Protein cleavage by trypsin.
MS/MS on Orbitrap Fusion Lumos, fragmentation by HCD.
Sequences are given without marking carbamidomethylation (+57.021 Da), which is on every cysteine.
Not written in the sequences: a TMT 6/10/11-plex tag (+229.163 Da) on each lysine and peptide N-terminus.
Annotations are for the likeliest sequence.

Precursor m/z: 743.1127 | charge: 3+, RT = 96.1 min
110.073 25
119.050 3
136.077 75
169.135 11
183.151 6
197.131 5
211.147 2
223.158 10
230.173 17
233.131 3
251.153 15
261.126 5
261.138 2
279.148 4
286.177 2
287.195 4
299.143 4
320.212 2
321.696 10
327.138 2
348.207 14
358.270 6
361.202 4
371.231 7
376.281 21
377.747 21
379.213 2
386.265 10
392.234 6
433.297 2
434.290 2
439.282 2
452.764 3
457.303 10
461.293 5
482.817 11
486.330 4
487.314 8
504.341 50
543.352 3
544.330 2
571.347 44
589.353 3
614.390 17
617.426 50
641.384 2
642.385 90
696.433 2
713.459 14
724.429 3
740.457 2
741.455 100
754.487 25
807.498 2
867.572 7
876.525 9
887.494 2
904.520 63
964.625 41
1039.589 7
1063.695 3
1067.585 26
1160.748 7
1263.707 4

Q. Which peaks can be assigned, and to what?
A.
m/z 376.281: y1 +K
m/z 504.341: y2 +Q
m/z 617.426: y3 +L
m/z 754.487: y4 +H
m/z 377.747: y4²⁺
m/z 867.572: y5 +L
m/z 434.290: y5²⁺
m/z 964.625: y6 +P
m/z 482.817: y6²⁺
m/z 1063.695: y7 +V
m/z 1160.748: y8 +P
m/z 287.195: b1 +G
m/z 386.265: b2 +V
m/z 457.303: b3 +A
m/z 571.347: b4 +N
m/z 642.385: b5 +A
m/z 741.455: b6 +V
m/z 904.520: b7 +Y
m/z 1067.585: b8 +Y
m/z 1263.707: b10 +PV
m/z 486.330: y2-H2O
m/z 487.314: y2-NH3
m/z 724.429: b6-NH3
m/z 887.494: b7-NH3
m/z 358.270: a2
m/z 543.352: a4
m/z 614.390: a5
m/z 713.459: a6
m/z 876.525: a7
m/z 1039.589: a8
m/z 169.135: int PV-CO
m/z 183.151: int PL-CO
m/z 197.131: int PV
m/z 211.147: int PL
m/z 223.158: int LH-CO
m/z 233.131: int YP-CO
m/z 251.153: int LH
m/z 261.126: int YP
m/z 299.143: int YY-CO
m/z 327.138: int YY
m/z 348.207: int PLH
m/z 379.213: int HLQ
m/z 461.293: int PLHL
m/z 544.330: int PVPLH
m/z 589.353: int PLHLQ
m/z 110.073: Imm-H
m/z 136.077: Imm-Y
m/z 230.173: cleaved tag

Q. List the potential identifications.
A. GVANAVYYPVPLHLQK
Confidence: 99%
Alternatives: -

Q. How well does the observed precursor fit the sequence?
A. The calculated value is m/z 743.1050, and the resulting error is +10.4 ppm.

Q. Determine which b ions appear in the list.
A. b1, b2, b3, b4, b5, b6, b7, b8 and b10.